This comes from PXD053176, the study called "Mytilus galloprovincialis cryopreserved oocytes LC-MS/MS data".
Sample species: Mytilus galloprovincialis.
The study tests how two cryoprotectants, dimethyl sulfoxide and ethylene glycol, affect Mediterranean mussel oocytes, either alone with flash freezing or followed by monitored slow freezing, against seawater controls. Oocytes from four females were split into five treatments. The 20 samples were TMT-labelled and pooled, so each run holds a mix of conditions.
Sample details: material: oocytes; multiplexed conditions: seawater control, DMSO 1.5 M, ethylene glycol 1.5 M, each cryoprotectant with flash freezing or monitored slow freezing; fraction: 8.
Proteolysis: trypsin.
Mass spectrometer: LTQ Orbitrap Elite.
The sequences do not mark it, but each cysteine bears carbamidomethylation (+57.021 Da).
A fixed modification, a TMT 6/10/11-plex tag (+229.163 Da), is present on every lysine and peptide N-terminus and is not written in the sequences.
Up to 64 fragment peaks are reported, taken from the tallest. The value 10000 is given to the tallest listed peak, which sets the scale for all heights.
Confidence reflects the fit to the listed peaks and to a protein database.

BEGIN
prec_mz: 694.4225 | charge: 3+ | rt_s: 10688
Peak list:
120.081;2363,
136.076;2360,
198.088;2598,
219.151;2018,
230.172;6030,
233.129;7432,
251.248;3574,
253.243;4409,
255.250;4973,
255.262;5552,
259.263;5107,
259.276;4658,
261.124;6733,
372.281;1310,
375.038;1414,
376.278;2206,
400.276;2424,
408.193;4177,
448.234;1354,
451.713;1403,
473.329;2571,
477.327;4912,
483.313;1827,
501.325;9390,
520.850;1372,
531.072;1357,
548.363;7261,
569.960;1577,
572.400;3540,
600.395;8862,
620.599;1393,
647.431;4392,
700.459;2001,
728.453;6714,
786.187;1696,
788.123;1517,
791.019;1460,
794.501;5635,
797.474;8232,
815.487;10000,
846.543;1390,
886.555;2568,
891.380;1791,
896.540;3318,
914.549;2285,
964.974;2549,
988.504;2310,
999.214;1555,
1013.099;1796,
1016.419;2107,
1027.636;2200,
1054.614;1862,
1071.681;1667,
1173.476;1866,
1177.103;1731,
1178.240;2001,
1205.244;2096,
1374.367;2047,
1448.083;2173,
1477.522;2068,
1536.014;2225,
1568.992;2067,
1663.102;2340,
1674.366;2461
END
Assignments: 815.487 [b(6)], 501.325 [b(3)], 600.395 [b(4)], 797.474 [b(6)-H2O], 233.129 [internal PY-CO], 548.363 [y(3)], 261.124 [internal PY], 728.453 [b(5)], 230.172 [intact tag], 794.501 [y(5)], 477.327 [y(2)], 647.431 [y(4)], 408.193 [internal PYF], 572.400 [a(4)], 896.540 [b(7)-H2O], 473.329 [a(3)], 886.555 [a(7)], 400.276 [b(2)], 120.081 [imm. F], 136.076 [imm. Y], 914.549 [b(7)], 376.278 [y(1)], 1027.636 [b(8)], 700.459 [a(5)], 1054.614 [y(7)], 483.313 [b(3)-H2O], 372.281 [a(2)]
Assignment: GITVQSVLPYFVATK
Probability: 99%
Modified residues: only the fixed ones
Molecular formula: C93[13C]8H163N19[15N]2O25
Monoisotopic mass: 2080.2338 Da
Precursor mass error: +5.7 ppm
Cleavages seen: 12 of 14
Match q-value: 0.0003